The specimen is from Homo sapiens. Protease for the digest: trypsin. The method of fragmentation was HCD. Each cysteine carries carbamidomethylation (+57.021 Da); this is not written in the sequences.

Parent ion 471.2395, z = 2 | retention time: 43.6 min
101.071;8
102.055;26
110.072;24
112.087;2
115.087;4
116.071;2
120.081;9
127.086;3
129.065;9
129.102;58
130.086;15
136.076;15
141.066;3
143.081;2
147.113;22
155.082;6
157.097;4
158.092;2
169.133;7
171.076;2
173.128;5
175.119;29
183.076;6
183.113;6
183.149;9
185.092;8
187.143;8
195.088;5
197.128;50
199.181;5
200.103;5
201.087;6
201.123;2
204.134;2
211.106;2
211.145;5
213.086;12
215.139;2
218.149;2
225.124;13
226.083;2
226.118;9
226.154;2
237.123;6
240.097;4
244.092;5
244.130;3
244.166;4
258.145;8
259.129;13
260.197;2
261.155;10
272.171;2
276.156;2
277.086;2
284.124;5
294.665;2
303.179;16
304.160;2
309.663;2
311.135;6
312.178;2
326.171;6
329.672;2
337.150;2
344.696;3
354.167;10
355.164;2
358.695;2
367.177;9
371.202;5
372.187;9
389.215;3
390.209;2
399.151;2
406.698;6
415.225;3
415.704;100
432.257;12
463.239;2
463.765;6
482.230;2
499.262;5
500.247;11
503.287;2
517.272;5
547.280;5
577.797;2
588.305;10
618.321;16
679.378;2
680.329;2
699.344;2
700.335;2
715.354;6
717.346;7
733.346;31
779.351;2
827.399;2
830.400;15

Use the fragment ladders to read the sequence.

Neutral mass 940.464 Da (precursor m/z 471.2395, 2+).

The y series goes from the C-terminus, and its starting value is water plus a proton (19.018):
y1 147.113: +128.095 = K
y2 261.155: +114.042 = N
y3 389.215: +128.060 = Q
y4 517.272: +128.057 = Q
y5 588.305: +71.033 = A
y6 717.346: +129.041 = E
Last y ion to MH+: 224.13 = unidentified residues

b ladder (N-terminus first), start = proton (1.007):
b? 225.124: +224.117 = unidentified residues
b? 354.167: +129.043 = E

The steps fix <224.117>EAQQNK, where a mass stands for residues that they leave open.

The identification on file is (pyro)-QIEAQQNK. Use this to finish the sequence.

The gap of 224.117 is (pyro)-QI, calculated 224.116.
Total: 940.461 Da calculated, 940.464 Da from the precursor.

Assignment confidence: 99%
Annotation:
147.113 y1
261.155 y2
389.215 y3
517.272 y4
588.305 y5
717.346 y6
225.124 b2
354.167 b3
129.102 y1-H2O
130.086 y1-NH3
244.130 y2-NH3
371.202 y3-H2O
372.187 y3-NH3
499.262 y4-H2O
500.247 y4-NH3
699.344 y6-H2O
197.128 a2
326.171 a3
101.071 immonium Q
102.055 immonium E